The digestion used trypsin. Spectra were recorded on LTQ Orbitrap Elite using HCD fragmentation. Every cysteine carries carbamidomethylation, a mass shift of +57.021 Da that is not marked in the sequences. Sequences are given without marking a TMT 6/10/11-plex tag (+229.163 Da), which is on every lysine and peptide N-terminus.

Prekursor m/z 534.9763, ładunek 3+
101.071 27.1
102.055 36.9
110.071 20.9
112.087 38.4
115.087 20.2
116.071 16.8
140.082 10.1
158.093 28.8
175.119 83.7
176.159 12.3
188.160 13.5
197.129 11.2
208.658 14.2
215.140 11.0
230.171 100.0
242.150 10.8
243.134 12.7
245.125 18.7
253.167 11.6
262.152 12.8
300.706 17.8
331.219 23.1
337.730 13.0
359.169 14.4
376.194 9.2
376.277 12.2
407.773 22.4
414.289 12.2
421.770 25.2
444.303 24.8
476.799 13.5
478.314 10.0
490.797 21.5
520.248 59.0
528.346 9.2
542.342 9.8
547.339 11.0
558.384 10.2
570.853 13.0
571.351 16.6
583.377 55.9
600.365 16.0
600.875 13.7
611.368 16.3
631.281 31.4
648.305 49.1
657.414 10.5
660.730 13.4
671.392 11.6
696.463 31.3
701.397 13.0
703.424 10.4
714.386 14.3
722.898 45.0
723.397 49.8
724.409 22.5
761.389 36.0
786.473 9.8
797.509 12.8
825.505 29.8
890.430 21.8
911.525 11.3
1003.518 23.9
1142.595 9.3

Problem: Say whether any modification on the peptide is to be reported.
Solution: The answer is no.

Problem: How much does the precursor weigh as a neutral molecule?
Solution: Mass (neutral) 1601.907 Da, computed as (m/z − 1.00728) × 3.

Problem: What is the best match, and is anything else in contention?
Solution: TIRLELQGSNSR
Certainty: confident

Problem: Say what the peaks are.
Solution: 175.12 (y1+ +R) | 262.15 (y2+ +S) | 376.19 (y3+ +N) | 520.25 (y5+ +GS) | 648.31 (y6+ +Q) | 761.39 (y7+ +L) | 890.43 (y8+ +E) | 1003.52 (y9+ +L) | 331.22 (b1+ +T) | 444.30 (b2+ +I) | 300.71 (b3++ +R) | 421.77 (b5++ +LE) | 478.31 (b6++ +L) | 542.34 (b7++ +Q) | 570.85 (b8++ +G) | 671.39 (b10++ +SN) | 158.09 (y1-NH3+) | 245.13 (y2-NH3+) | 359.17 (y3-NH3+) | 631.28 (y6-NH3+) | 1142.60 (y10-NH3+) | 583.38 (b3-NH3+) | 696.46 (b4-NH3+) | 825.51 (b5-NH3+) | 215.14 (internal LE-CO) | 242.15 (internal LQ) | 243.13 (internal LE) | 101.07 (imm. Q) | 102.06 (imm. E) | 112.09 (imm. R-NH3) | 230.17 (cleaved tag) | 571.35 (b8++ isotope)